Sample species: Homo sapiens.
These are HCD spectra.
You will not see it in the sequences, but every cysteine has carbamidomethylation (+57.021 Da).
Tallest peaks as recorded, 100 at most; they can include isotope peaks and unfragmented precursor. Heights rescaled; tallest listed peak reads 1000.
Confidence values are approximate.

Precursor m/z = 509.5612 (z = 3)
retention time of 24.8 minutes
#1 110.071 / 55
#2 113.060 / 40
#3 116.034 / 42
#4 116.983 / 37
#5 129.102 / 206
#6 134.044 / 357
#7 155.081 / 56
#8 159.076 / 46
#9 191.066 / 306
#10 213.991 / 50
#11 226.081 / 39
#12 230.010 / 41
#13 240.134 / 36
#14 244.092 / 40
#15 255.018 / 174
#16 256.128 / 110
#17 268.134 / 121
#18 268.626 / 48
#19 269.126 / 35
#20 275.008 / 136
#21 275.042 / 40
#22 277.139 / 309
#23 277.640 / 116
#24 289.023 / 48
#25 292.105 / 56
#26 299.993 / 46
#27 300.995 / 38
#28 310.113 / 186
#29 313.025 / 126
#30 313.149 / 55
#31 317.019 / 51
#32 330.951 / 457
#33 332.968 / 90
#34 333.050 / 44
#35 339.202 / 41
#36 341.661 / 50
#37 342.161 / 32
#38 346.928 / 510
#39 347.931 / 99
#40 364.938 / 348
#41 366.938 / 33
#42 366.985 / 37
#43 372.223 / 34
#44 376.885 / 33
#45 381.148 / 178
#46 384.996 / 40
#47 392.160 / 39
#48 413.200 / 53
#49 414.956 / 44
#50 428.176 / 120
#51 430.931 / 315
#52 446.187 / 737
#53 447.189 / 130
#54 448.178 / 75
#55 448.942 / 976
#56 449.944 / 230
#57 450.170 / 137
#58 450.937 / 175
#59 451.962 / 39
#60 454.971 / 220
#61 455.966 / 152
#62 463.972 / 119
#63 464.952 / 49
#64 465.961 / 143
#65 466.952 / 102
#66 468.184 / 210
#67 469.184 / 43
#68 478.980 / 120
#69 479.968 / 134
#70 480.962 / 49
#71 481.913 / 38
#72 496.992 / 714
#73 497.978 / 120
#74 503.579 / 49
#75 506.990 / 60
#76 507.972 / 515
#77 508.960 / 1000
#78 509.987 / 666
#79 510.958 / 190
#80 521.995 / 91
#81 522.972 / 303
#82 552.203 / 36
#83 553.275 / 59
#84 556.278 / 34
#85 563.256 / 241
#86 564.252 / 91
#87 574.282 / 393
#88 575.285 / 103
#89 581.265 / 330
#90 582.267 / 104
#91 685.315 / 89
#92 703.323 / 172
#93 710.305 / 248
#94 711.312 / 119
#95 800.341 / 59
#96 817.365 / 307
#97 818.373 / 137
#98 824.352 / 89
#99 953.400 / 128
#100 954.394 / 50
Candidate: GDHASLENEKPGTGD
Match confidence: firm, 99%
PTMs: none
Formula: C61H95N19O27
Matched intensity: 33%
Bonds covered: 10 of 14
Organism: Homo sapiens
Measured neutral mass: 1525.662 Da
Ion assignments: immonium H at 110.071 | y1-H2O at 116.034 | y1 at 134.044 | y2 at 191.066 | internal-PGT at 256.128 | b3-H2O at 292.105 | b3 at 310.113 | internal-PGTG at 313.149 | b4 at 381.148 | y5-H2O at 428.176 | y5 at 446.187 | y5 13C at 447.189 | b5-H2O at 450.170 | b5 at 468.184 | b5 13C at 469.184 | b6-H2O at 563.256 | y6 at 574.282 | y6 13C at 575.285 | b6 at 581.265 | b6 13C at 582.267 | y7-H2O at 685.315 | y7 at 703.323 | b7 at 710.305 | b7 13C at 711.312 | y8-NH3 at 800.341 | y8 at 817.365 | y8 13C at 818.373 | b8 at 824.352 | b9 at 953.400 | b9 13C at 954.394